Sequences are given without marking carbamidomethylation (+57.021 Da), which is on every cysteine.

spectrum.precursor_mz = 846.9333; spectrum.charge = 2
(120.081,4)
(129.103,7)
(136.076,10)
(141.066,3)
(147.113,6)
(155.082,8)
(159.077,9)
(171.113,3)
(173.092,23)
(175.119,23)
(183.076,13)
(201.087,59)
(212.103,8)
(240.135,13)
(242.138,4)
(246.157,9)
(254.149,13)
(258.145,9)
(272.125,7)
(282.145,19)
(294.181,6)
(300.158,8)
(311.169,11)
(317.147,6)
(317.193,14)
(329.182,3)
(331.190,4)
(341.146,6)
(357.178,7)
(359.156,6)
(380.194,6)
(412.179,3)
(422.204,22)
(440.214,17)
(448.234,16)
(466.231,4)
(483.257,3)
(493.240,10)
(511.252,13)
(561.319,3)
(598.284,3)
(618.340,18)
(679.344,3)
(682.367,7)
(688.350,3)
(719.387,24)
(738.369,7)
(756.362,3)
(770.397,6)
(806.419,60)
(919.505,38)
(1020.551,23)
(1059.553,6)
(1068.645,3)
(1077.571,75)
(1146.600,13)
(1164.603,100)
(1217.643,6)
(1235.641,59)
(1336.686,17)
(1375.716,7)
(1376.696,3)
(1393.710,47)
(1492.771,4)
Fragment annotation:
1164.603: y(12)
1077.571: y(11)
806.419: y(8)
201.087: b(2)
1235.641: y(13)
1393.710: y(15)
919.505: y(9)
719.387: y(7)
173.092: a(2)
1020.551: y(10)
175.119: y(1)
282.145: b(3)-H2O
618.340: y(6)
440.214: b(5)-H2O
1336.686: y(14)
448.234: y(4)
317.193: y(3)
1146.600: y(12)-H2O
511.252: b(6)-H2O
183.076: b(2)-H2O
240.135: int(VGT-H2O)
246.157: y(2)
258.145: int(VGT)
159.077: int(GT)
300.158: b(3)
357.178: b(4)
317.147: int(GTAS)
1059.553: y(11)-H2O
1492.771: y(16)
561.319: y(5)
329.182: a(4)
141.066: int(GT-H2O)
171.113: int(AV)
598.284: b(7)-H2O
688.350: y(15)-H2O^2+
Proposed sequence: EAVGTASGTLSTGLMAAR, probability 0.99
Calculated monoisotopic mass: 1691.8512 Da
Error: +0.5 ppm
Backbone bonds with an ion: 16 of 17
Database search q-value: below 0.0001
Protein match: Uncharacterized protein (MXAN_1177, Q1DD36)
Protein positions: 140-157
Protein's organism: Myxococcus xanthus
Residues the ladder does not order: E1-A2

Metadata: The specimen is from Myxococcus xanthus DK 1622. The sample: strain: DK1622 derivative. The peptides result from digestion with trypsin. Measured on Q Exactive.